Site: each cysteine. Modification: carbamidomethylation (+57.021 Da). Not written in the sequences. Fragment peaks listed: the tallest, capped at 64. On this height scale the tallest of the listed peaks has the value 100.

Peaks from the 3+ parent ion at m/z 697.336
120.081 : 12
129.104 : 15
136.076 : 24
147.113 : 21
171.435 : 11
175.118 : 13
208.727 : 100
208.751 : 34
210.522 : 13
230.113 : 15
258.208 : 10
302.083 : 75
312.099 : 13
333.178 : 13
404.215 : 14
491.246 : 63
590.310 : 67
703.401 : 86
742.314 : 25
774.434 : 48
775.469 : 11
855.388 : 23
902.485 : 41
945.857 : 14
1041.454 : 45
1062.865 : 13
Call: FVHDNELGEM[Oxidation]QALVSAADK
Confidence: 0.99
Next best: none
Molecular formula: C89H140N24O32S; Calculated monoisotopic mass: 2088.9786 Da; Source protein: Glucose-6-phosphate isomerase (pgi, A0A3S6QQ96); Residues: 14-32; Order not shown by the fragments: F1-E6, G8-E9, A17-D18
Fragment ions: [(703.40, "y7"), (590.31, "y6"), (491.25, "y5"), (774.43, "y8"), (1041.45, "b9"), (902.49, "y9"), (742.31, "b6"), (855.39, "b7"), (147.11, "y1"), (230.11, "int. SAA"), (129.10, "y1-H2O"), (404.22, "y4"), (333.18, "y3"), (120.08, "F immonium")]

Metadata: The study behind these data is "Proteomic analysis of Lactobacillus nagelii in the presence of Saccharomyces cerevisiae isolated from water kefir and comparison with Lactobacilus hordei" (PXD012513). Sample conditions: organism: Liquorilactobacillus hordei; strain: TMW 1.1822; material: whole culture cells; treatment: none (single culture); time: 10 hour; medium: water kefir medium. enzyme=trypsin. Mass spectrometer: Q Exactive HF. Fragmentation method: HCD.